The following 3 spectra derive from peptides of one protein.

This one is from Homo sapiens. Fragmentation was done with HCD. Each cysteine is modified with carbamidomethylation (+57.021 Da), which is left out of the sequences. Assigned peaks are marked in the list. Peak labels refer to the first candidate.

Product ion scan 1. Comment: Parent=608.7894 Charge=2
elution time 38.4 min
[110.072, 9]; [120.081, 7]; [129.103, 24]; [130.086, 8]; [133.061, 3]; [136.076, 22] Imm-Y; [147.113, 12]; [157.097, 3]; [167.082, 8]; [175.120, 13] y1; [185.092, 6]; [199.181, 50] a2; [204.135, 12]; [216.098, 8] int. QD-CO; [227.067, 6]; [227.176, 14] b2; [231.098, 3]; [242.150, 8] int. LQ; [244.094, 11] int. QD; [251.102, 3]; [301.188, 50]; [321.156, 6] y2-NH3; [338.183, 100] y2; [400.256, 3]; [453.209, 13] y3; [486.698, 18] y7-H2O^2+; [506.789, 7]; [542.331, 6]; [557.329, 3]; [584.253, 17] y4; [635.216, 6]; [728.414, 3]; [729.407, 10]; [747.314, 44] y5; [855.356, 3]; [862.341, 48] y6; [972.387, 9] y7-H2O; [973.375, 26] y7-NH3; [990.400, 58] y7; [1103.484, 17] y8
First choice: ILQDYMDYR [almost certain]

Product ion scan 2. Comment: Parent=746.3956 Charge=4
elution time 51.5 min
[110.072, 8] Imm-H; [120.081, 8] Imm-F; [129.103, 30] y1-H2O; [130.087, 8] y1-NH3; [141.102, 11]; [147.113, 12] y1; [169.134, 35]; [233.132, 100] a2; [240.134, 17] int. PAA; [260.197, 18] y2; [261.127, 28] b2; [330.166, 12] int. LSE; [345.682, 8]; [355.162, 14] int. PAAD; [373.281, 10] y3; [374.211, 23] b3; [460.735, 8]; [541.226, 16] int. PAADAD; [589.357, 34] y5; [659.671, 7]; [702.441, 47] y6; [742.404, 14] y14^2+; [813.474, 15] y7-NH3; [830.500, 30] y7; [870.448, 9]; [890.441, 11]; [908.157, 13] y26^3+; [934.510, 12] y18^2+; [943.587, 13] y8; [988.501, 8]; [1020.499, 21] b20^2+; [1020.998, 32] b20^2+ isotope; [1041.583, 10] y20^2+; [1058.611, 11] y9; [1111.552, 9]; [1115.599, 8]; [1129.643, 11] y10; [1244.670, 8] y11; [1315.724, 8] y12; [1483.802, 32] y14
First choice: M(+15.99)IIEGGHFTLGAQKPAADADLQLSEILK [almost certain]

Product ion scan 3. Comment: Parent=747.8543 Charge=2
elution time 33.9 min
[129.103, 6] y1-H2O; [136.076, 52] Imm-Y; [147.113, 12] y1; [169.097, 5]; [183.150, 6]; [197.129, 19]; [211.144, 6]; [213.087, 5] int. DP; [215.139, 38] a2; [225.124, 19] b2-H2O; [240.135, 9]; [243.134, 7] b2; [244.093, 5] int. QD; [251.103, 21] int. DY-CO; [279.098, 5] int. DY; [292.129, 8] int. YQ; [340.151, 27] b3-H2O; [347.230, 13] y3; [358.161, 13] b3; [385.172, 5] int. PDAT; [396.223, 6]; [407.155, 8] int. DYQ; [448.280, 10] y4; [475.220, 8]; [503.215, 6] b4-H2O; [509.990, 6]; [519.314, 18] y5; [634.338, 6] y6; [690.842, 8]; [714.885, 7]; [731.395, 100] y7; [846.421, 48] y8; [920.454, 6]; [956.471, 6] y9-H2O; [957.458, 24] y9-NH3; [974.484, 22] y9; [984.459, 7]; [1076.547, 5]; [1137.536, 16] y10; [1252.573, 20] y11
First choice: ELDYQDPDATSLK [almost certain]

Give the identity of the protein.
Chromodomain-helicase-DNA-binding protein 1-like (CHD1L, Q86WJ1).

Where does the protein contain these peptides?
ILQDYMDYR (378-386), MIIEGGHFTLGAQKPAADADLQLSEILK (492-519), ELDYQDPDATSLK (706-718).

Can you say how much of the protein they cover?
They cover 50 of 897 residues (6%).